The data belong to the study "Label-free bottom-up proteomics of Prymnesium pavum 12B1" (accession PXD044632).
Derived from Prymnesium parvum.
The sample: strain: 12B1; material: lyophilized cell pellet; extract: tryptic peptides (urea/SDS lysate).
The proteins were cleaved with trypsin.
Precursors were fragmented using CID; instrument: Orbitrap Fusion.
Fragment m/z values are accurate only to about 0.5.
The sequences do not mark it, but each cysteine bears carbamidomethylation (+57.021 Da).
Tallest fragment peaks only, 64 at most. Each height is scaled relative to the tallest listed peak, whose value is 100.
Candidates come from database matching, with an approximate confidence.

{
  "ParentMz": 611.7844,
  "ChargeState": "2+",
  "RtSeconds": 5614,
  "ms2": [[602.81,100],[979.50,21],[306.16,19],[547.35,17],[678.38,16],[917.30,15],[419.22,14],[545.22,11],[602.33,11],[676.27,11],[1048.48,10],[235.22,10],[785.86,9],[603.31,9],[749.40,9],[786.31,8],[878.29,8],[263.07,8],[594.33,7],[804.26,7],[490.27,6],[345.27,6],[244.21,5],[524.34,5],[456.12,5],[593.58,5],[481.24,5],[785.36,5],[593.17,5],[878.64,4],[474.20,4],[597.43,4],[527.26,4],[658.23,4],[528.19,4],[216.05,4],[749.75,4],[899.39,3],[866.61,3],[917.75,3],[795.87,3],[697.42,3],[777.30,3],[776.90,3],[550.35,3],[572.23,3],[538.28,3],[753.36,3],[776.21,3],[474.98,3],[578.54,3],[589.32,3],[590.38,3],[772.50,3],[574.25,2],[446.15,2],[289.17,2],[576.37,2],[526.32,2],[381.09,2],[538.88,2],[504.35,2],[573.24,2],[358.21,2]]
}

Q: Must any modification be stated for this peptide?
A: No reportable modification.

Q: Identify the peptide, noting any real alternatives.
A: {"GWTEAMQLMR": 0.99}

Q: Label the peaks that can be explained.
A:
m/z 216.05: a2
m/z 244.21: b2
m/z 289.17: y2-NH3
m/z 306.16: y2
m/z 345.27: b3
m/z 419.22: y3
m/z 446.15: a4
m/z 456.12: b4-H2O
m/z 474.20: b4
m/z 490.27: y8 2+
m/z 527.26: b5-H2O
m/z 545.22: b5
m/z 547.35: y4
m/z 602.81: prec-H2O 2+
m/z 658.23: b6-H2O
m/z 676.27: b6
m/z 678.38: y5
m/z 749.40: y6
m/z 786.31: b7-H2O
m/z 804.26: b7
m/z 878.29: y7
m/z 899.39: b8-H2O
m/z 917.30: b8
m/z 979.50: y8
m/z 1048.48: b9

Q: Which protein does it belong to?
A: peptidylprolyl isomerase (AB1Y20_008117, A0AB34IUI5), residues 100 to 109.

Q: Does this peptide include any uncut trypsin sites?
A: Zero missed sites.

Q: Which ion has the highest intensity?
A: m/z: 602.81 | Ion: prec-H2O 2+ | Description: the whole peptide after loss of water